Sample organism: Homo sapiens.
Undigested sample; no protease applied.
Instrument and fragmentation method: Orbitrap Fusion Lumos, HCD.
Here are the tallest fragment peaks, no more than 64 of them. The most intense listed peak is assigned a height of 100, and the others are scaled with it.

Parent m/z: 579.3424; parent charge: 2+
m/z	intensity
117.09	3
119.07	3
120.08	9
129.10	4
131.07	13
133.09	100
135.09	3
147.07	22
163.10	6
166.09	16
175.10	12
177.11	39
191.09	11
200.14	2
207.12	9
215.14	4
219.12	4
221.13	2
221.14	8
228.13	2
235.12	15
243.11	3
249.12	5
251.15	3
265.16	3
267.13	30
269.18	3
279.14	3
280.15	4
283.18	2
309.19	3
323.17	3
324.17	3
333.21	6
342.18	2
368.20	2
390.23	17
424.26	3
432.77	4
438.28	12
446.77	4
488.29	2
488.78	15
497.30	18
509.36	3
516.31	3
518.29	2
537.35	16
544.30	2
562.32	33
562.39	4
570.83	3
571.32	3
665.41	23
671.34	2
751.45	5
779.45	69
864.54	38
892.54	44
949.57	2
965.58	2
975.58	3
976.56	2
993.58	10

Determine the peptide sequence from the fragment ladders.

Precursor (2+) at m/z 579.3424: neutral mass 1156.670 Da.

Stepping through the b ions from the N-terminus, beginning from a proton (1.007):
b 438.28: +437.27 = a gap, not read here
b 537.35: +99.07 = V
b 665.41: +128.06 = Q
b 779.45: +114.04 = N
b 892.54: +113.09 = L/I
b 993.58: +101.04 = T
Subtract the last b ion from the whole peptide (MH+, less water): 146.09 = F with the terminal -0.98

Together the steps give <437.27>VQNLTF-[Amidated], with each open stretch written as its mass. I and L are not distinguished.

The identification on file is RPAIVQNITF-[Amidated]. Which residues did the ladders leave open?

Gap 437.27 -> RPAI (437.275)
Total: 1156.672 Da calculated, 1156.670 Da from the precursor.

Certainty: near certain
Assigned peaks: Imm-F at 120.08, b5++ at 269.18, b6++ at 333.21, internal VQN at 342.18, b7++ at 390.23, b4 at 438.28, b8++ at 446.77, b9-H2O++ at 488.29, b9-NH3++ at 488.78, b9++ at 497.30, a5 at 509.36, b5 at 537.35, p-NH3++ at 570.83, b6 at 665.41, a7 at 751.45, b7 at 779.45, a8 at 864.54, b8 at 892.54, a9 at 965.58, b9-H2O at 975.58, b9-NH3 at 976.56, b9 at 993.58